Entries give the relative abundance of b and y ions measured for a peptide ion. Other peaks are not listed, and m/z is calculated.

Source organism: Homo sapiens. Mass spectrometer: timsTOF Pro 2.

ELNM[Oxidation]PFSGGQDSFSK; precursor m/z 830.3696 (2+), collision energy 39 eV
1417.6052 20.47 "y13"
1156.5270 82.28 "y11"
1059.4741 29.93 "y10"
949.4084 40.55 "b9"
912.4058 83.45 "y9"
835.3655 30.32 "b7"
825.3737 100.00 "y8"
768.3522 30.32 "y7"
601.2650 44.87 "b5"
583.2722 57.86 "y5"
504.2122 51.95 "b4"
381.2133 74.41 "y3"
357.1768 65.33 "b3"
234.1448 59.03 "y2"

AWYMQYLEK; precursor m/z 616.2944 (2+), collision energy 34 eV
1160.5446 40.06 "y8"
974.4652 100.00 "y7"
956.4335 17.25 "b7"
811.4019 91.80 "y6"
680.3614 33.33 "y5"
680.2861 26.03 "b5"
552.3028 45.61 "y4"
421.1870 35.67 "b3"
389.2395 27.20 "y3"
258.1237 38.89 "b2"

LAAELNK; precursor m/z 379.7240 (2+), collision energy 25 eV
645.3566 79.15 "y6"
574.3195 100.00 "y5"
503.2824 38.55 "y4"
385.2082 25.34 "b4"
374.2398 53.81 "y3"
261.1557 68.41 "y2"

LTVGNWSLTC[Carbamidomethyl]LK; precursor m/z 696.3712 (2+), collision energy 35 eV
1177.6034 64.79 "y10"
1078.5350 61.13 "y9"
1021.5135 59.28 "y8"
907.4706 100.00 "y7"
721.3913 55.57 "y6"
634.3593 51.22 "y5"
521.2752 41.97 "y4"
371.2289 62.35 "b4"
260.1969 73.44 "y2"
215.1390 82.08 "b2"